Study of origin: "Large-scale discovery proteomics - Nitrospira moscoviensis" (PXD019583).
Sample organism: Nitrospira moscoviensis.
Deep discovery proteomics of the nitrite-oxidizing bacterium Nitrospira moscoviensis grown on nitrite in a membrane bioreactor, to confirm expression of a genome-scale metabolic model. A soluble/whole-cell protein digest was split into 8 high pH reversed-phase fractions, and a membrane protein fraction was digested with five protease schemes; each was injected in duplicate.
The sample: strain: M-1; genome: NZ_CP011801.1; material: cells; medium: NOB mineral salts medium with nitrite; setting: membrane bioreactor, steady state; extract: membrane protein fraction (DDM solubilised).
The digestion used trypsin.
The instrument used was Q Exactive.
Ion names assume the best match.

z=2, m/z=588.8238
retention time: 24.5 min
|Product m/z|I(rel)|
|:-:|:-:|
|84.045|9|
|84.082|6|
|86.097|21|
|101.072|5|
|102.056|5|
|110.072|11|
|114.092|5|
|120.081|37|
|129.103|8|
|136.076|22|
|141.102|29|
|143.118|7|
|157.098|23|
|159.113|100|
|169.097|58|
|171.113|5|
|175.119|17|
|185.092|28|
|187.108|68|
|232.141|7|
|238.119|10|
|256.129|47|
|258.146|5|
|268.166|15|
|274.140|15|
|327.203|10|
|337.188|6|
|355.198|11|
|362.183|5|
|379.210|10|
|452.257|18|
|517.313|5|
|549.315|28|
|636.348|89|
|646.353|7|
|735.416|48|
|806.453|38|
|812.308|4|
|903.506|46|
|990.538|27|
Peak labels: [(175.119, "y1"), (232.141, "y2"), (379.210, "y3"), (549.315, "y5"), (636.348, "y6"), (735.416, "y7"), (806.453, "y8"), (903.506, "y9"), (452.257, "y9 2+"), (990.538, "y10"), (187.108, "b2"), (274.140, "b3"), (362.183, "y3-NH3"), (169.097, "b2-H2O"), (256.129, "b3-H2O"), (159.113, "a2"), (143.118, "AV-CO internal"), (157.098, "SP-CO internal"), (171.113, "AV internal"), (185.092, "SP internal"), (258.146, "AVS internal"), (268.166, "PAV internal"), (355.198, "VSPA internal"), (86.097, "imm. L/I"), (120.081, "imm. F")]
Best hit: SVSPAVSGLFGR
Conf.: high
Other contenders: none
PTMs: none
Chemical formula: C52H85N15O16
Calculated mass: 1175.6299 Da
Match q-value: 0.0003
Species: Nitrospira moscoviensis
Neutral mass: 1175.633 Da